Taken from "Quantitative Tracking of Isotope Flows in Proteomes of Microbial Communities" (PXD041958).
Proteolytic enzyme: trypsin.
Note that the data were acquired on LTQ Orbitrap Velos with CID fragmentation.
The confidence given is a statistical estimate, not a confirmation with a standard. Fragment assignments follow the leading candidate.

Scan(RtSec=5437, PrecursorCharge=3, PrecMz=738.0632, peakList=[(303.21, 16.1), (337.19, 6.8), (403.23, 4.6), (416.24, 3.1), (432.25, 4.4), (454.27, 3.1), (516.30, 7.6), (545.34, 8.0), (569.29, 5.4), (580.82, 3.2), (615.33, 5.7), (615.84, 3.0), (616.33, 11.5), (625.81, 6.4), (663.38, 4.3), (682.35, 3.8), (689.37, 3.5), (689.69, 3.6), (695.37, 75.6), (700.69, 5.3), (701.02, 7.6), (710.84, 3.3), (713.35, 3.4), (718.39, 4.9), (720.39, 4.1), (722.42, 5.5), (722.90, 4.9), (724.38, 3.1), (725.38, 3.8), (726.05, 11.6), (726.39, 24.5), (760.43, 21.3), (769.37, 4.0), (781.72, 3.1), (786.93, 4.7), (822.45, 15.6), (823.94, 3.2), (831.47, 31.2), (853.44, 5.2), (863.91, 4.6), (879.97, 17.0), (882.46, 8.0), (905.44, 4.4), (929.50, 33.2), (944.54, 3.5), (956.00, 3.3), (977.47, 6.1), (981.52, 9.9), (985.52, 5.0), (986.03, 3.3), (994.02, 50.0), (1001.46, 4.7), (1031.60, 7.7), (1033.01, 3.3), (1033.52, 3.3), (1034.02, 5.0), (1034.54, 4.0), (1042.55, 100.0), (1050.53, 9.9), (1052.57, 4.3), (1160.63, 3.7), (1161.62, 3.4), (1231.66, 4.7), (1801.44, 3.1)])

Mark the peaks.
mz,ion
303.21,y(2)
432.25,y(3)
545.34,y(4)
760.43,y(6)
831.47,y(7)
416.24,y(7)++
944.54,y(8)
1031.60,y(9)
516.30,y(9)++
1160.63,y(10)
580.82,y(10)++
1231.66,y(11)
616.33,y(11)++
722.42,y(13)++
786.93,y(14)++
822.45,y(15)++
879.97,y(16)++
929.50,y(17)++
994.02,y(18)++
1042.55,y(19)++
695.37,y(19)+++
454.27,b(4)
569.29,b(5)
769.37,b(7)
882.46,b(8)
981.52,b(9)
1052.57,b(10)
985.52,y(18)-NH3++
1033.52,y(19)-H2O++
1034.02,y(19)-NH3++
337.19,b(3)-H2O
1034.54,b(10)-H2O
625.81,b(12)-H2O++
682.35,b(13)-H2O++

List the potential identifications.
KPEVDAQ[Deamidated]LVAESIASQLEKR [near certain]